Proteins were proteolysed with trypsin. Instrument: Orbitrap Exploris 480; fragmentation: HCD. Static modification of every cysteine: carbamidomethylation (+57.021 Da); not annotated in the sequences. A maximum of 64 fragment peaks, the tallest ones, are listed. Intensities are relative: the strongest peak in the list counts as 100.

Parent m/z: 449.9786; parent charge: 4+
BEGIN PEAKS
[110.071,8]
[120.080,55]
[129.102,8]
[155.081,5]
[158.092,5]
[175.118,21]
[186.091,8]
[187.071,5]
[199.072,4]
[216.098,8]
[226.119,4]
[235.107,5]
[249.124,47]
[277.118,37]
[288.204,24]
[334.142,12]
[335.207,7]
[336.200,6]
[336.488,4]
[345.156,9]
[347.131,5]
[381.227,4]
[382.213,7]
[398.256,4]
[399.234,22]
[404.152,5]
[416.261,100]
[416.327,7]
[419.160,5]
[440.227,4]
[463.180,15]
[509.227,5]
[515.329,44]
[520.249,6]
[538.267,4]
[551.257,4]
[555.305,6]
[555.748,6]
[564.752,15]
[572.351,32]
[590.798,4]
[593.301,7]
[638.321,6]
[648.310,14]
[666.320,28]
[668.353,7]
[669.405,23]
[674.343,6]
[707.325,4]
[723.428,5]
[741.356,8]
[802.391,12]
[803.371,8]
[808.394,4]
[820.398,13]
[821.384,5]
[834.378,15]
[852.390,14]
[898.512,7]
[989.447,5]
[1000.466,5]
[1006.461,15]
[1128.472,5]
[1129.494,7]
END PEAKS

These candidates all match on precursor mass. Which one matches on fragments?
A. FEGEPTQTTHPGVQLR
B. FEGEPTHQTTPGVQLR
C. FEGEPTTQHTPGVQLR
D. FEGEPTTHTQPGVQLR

D. The number of matched b and y ions is 11 for A, 11 for B, 11 for C and 13 for D.

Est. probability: 0.99
Fragment annotation: 110.071 (imm(H)), 120.080 (imm(F)), 155.081 (int(PG)), 158.092 (y1-NH3), 175.118 (y1), 187.071 (int(EG)), 226.119 (int(QP)), 249.124 (a2), 277.118 (b2), 288.204 (y2), 334.142 (b3), 335.207 (y6++), 399.234 (y7++), 416.261 (y3), 463.180 (b4), 515.329 (y4), 555.748 (b10-H2O++), 564.752 (b10++), 572.351 (y5), 666.320 (int(PTTHTQ)), 669.405 (y6), 803.371 (b15-NH3++), 898.512 (y8)